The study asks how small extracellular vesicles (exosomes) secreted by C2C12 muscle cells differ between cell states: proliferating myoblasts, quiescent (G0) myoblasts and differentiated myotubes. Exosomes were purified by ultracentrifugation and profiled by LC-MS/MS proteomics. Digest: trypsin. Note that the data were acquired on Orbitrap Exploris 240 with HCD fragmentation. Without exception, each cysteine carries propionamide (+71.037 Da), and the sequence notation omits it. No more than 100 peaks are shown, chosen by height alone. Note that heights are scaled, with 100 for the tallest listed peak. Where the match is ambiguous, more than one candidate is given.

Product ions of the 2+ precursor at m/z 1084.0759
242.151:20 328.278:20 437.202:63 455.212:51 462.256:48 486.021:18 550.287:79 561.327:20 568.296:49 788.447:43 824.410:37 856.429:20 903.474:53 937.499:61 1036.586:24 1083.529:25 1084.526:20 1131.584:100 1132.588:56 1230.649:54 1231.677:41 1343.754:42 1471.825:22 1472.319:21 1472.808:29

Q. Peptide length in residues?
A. Length: 20 residues.

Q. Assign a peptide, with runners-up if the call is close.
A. (-17.03)-QIETLQQLVEVDGGIVSEVK
Reliability: confident
Next best: nothing close

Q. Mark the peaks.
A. 462.256 [y4] | 561.327 [y5] | 788.447 [y8] | 903.474 [y9] | 1131.584 [y11] | 1230.649 [y12] | 1343.754 [y13] | 1471.825 [y14] | 455.212 [b4] | 568.296 [b5] | 824.410 [b7] | 937.499 [b8] | 1036.586 [b9] | 437.202 [b4-H2O] | 550.287 [b5-H2O] | 242.151 [internal-LQ] | 1132.588 [y11 M+1]

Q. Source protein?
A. Angiopoietin-related protein 2 (Angptl2, Q9R045), residues 102 to 121.

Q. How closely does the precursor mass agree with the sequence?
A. Theoretical m/z = 1084.0783, thus error = -2.2 ppm.

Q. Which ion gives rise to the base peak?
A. The signal at m/z 1131.584 corresponds to y11, namely the last 11 residues (EVDGGIVSEVK), charge 1+.

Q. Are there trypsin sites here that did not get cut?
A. No, none.